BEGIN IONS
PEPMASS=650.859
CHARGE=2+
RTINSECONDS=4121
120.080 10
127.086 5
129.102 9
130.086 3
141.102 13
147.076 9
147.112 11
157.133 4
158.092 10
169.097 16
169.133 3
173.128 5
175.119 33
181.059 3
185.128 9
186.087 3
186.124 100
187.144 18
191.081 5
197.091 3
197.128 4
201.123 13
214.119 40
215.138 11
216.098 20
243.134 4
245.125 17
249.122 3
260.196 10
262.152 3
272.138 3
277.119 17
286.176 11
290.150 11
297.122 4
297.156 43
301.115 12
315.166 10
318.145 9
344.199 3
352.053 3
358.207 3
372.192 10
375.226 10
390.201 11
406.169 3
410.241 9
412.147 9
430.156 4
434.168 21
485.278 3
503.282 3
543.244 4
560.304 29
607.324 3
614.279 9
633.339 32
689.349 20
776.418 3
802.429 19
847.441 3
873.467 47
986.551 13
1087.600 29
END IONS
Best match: NVTIALEGQDLK [confident]
Chemical formula: C56H97N15O20
Calculated mass: 1299.7034 Da
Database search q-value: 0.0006
Observed mass: 1299.703 Da
Order not fixed by the main ion series: N1-V2
Ion assignments:
129.10  y_1-H2O
130.09  y_1-NH3
147.11  y_1
157.13  int. IA-CO
158.09  int. GQ-CO
173.13  int. VT-CO
185.13  int. IA
186.09  int. GQ
186.12  a_2
187.14  int. TI-CO
197.09  b_2-NH3
197.13  int. TI-H2O
201.12  int. VT
214.12  b_2
215.14  int. TI
243.13  int. LE
260.20  y_2
286.18  int. TIA
297.16  b_3-H2O
301.12  int. GQD
315.17  b_3
375.23  y_3
410.24  b_4-H2O
430.16  int. EGQD
503.28  y_4
560.30  y_5
689.35  y_6
802.43  y_7
873.47  y_8
986.55  y_9
1087.60  y_10

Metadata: The sample material stems from Arabidopsis thaliana. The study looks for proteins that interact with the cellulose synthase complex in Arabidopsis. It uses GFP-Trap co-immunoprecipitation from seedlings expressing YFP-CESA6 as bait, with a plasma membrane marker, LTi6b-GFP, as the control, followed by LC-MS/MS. Experimental condition: material: seedlings; genotype: expressing LTi6b-GFP; treatment: control bait LTi6b-GFP; time: 10 days old; extract: GFP-Trap immunoprecipitation, on-bead trypsin digest. Proteins were subjected to digestion with trypsin. The measurements used Q Exactive as the mass spectrometer and HCD for fragmentation.